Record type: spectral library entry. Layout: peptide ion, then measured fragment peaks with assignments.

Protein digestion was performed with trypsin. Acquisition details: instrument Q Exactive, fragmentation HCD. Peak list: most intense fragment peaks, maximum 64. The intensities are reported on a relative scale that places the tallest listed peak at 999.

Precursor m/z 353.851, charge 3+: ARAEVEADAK
mz:110.071 int:199
mz:112.087 int:43 immonium R-NH3
mz:115.087 int:30
mz:116.071 int:32
mz:120.081 int:42
mz:127.098 int:78
mz:128.082 int:237
mz:129.066 int:35
mz:129.102 int:280 y1-H2O
mz:130.086 int:136 y1-NH3
mz:136.075 int:127
mz:144.080 int:39
mz:147.113 int:199 y1
mz:154.571 int:29
mz:155.081 int:40
mz:156.077 int:28
mz:158.093 int:37
mz:173.092 int:48
mz:175.119 int:161
mz:182.129 int:41
mz:183.113 int:29
mz:195.076 int:31
mz:197.128 int:36
mz:200.139 int:36 y2-H2O
mz:211.119 int:161 b2-NH3
mz:213.086 int:49
mz:218.149 int:151 y2
mz:226.119 int:36
mz:228.146 int:77 b2
mz:244.166 int:76
mz:251.150 int:33
mz:252.109 int:79
mz:253.093 int:29
mz:261.156 int:44
mz:267.000 int:28
mz:268.978 int:137
mz:277.165 int:54
mz:285.009 int:999
mz:292.868 int:29
mz:296.161 int:31
mz:297.816 int:31
mz:299.181 int:36 b3
mz:303.020 int:110
mz:307.801 int:29
mz:308.807 int:32
mz:309.814 int:52
mz:317.137 int:39
mz:322.685 int:86
mz:325.810 int:172
mz:330.853 int:62
mz:337.197 int:68
mz:343.821 int:68
mz:373.080 int:79
mz:397.127 int:62
mz:400.130 int:39
mz:400.231 int:65 a4
mz:404.214 int:37 y4
mz:427.229 int:49
mz:428.226 int:154 b4
mz:440.225 int:56
mz:442.276 int:42
mz:527.284 int:35 b5
mz:533.256 int:29 y5
mz:571.308 int:42
Conf.: 99%